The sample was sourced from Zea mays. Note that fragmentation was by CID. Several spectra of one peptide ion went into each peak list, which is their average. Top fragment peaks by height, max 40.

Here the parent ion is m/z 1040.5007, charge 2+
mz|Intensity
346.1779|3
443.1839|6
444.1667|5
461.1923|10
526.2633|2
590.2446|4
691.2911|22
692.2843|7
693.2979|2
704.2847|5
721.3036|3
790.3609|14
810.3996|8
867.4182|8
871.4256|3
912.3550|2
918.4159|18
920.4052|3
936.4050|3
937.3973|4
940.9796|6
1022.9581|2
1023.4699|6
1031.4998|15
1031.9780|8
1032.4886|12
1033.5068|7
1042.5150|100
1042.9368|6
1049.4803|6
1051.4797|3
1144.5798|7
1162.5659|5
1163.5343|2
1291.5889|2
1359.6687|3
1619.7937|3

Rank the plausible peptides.
1. TSSANPYSQILQVTEDGNR	0.99

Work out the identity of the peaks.
  346.1779 y3+
  590.2446 y5+
  691.2911 y6+
  790.3609 y7+
  918.4159 y8+
  1031.4998 y9+
  1144.5798 y10+
  1359.6687 y12+
  810.3996 y14++
  867.4182 y15++
  461.1923 b5+
  721.3036 b7+
  936.4050 b9+
  1049.4803 b10+
  1162.5659 b11+
  1619.7937 b15+
  443.1839 b5-H2O+
  444.1667 b5-NH3+
  704.2847 b7-NH3+
  1031.9780 precursor-NH3++
  692.2843 y6+ 13C
  693.2979 y6+ 13C2
  937.3973 b9+ 13C
  1032.4886 precursor-NH3++ 13C

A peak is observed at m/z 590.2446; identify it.
Ion y5+ is the peak at m/z 590.2446: the last 5 residues (EDGNR), charge 1+.